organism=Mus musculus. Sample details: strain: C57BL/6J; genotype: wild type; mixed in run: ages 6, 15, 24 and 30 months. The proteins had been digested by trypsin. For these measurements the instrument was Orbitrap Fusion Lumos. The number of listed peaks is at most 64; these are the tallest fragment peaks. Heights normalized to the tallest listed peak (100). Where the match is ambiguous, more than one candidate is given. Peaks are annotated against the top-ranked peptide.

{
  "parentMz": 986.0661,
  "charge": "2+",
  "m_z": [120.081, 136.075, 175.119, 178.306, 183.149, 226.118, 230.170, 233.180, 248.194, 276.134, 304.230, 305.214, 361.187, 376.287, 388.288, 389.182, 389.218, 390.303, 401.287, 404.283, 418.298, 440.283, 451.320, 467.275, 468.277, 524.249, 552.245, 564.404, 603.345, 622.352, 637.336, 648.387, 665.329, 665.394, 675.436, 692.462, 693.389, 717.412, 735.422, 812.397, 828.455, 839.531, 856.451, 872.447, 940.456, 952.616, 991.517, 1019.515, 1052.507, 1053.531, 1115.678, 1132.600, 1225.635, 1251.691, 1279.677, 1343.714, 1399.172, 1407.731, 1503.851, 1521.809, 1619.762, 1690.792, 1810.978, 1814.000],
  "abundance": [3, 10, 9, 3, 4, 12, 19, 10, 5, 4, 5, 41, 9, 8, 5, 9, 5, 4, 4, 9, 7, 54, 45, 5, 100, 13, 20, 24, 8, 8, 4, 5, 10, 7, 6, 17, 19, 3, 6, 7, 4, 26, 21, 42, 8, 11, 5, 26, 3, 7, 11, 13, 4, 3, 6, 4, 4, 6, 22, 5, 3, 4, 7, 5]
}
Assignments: 120.081 -> imm F, 136.075 -> imm Y, 226.118 -> int PGA, 276.134 -> int FQ, 305.214 -> cleaved tag, 389.182 -> int PGAY, 389.218 -> int IFQ, 440.283 -> a1, 451.320 -> y1, 468.277 -> b1, 552.245 -> int PGAYY, 564.404 -> y2, 622.352 -> b3, 665.329 -> int PGAYYI, 665.394 -> a4, 675.436 -> y3-NH3, 692.462 -> y3, 693.389 -> b4, 828.455 -> a5, 839.531 -> y4, 856.451 -> b5, 952.616 -> y5, 991.517 -> a6, 1019.515 -> b6, 1115.678 -> y6, 1132.600 -> b7, 1279.677 -> b8, 1407.731 -> b9, 1503.851 -> y10
Shortlist:
#1 (+304.21)-YPGAYYIFQIK(+304.21) 0.99
PTMs: a TMTpro tag on the N-terminus and a TMTpro tag on K11
Elemental formula: C85[13C]14H145N15[15N]4O22
Mass error: +0.7 ppm
Cleavages seen: 9 of 10
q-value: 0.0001
Protein match: Fibulin-5 (Fbln5, Q9WVH9)
Species: Mus musculus